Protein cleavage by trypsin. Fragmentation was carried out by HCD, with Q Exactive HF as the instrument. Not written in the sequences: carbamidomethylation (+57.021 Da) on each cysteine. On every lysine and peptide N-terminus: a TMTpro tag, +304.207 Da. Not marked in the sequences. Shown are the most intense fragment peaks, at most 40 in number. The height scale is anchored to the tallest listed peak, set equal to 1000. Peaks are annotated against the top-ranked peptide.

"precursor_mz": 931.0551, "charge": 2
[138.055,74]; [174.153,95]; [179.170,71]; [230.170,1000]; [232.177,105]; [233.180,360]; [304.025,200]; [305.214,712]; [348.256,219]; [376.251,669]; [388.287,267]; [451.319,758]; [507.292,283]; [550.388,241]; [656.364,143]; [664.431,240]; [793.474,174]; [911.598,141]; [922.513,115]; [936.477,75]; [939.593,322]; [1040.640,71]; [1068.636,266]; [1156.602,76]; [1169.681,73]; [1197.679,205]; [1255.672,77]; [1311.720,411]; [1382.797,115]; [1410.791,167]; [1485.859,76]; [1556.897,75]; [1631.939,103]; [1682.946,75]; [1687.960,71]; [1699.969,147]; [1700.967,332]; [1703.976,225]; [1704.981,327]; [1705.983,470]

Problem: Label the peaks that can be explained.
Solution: y(1) +K at 451.319, y(2) +V at 550.388, y(3) +N at 664.431, y(4) +E at 793.474, y(5) +E at 922.513, y(7) +MK at 1485.859, b(1) +A at 376.251, b(2) +M at 507.292, b(3) +K at 939.593, b(4) +E at 1068.636, b(5) +E at 1197.679, b(6) +N at 1311.720, b(6)++ at 656.364, b(7) +V at 1410.791, a(1) at 348.256, a(3) at 911.598, a(4) at 1040.640, a(5) at 1169.681, a(7) at 1382.797, tag ion at 305.214

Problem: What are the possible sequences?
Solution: AMKEENVK (prob. 99%)

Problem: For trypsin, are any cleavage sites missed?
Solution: Missed sites: 1, after K3.